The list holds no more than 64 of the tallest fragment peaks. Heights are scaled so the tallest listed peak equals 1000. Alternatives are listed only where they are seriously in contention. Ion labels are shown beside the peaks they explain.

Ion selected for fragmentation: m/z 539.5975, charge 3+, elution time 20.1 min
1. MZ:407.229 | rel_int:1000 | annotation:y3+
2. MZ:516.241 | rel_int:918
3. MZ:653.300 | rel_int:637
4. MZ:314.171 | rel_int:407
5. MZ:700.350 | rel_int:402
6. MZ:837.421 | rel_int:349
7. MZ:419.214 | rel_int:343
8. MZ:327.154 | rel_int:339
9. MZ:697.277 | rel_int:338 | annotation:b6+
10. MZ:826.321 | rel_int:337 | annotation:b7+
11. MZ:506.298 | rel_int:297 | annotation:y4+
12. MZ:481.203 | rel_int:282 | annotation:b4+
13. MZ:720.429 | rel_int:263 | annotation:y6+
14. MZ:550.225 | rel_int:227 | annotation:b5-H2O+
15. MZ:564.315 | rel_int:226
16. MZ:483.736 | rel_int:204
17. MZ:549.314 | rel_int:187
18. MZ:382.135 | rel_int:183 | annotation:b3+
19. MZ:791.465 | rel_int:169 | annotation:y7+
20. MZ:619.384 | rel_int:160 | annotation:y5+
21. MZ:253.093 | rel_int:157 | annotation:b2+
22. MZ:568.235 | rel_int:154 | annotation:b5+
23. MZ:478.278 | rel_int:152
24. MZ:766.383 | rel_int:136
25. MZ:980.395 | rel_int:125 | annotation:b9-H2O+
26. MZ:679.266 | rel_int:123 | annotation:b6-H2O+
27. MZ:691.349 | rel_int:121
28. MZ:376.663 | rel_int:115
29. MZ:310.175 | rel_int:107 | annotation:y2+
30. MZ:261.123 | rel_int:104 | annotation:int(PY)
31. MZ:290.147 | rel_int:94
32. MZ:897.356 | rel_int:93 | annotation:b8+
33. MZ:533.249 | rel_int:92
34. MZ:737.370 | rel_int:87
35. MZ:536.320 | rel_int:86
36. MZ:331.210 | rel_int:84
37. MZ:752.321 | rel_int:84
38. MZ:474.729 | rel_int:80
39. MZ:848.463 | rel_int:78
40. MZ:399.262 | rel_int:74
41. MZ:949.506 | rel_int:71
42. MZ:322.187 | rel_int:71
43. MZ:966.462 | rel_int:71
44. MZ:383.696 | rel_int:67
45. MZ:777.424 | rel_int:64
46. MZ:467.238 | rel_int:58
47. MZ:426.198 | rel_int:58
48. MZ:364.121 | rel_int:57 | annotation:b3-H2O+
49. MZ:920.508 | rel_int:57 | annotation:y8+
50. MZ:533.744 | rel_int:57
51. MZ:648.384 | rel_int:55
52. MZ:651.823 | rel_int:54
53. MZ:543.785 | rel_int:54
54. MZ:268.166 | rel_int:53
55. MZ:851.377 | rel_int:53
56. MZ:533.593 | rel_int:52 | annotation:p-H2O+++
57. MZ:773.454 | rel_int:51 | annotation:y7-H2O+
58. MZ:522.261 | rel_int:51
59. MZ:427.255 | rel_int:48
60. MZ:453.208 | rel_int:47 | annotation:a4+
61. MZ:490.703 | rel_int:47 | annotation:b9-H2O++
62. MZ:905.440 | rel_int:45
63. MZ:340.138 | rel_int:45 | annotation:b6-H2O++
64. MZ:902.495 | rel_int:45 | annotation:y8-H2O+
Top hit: HDEVSEEATLVPYK
Chance of being right: 0.99
Runners-up: -
Modified residues: none
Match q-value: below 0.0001
Residues whose order the peaks leave open: H1-D2, Y13-K14

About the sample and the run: Derived from Myxococcus xanthus DK 1622. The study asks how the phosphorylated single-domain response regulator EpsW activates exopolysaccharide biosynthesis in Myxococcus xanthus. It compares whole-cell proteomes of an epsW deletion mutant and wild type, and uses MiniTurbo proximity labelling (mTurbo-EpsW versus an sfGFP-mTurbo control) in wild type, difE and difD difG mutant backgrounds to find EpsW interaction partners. Sample details: strain: DK1622 background; material: cells. The enzyme used for digestion was trypsin. The mass spectrometer used was Orbitrap Exploris 480, with HCD as the fragmentation method.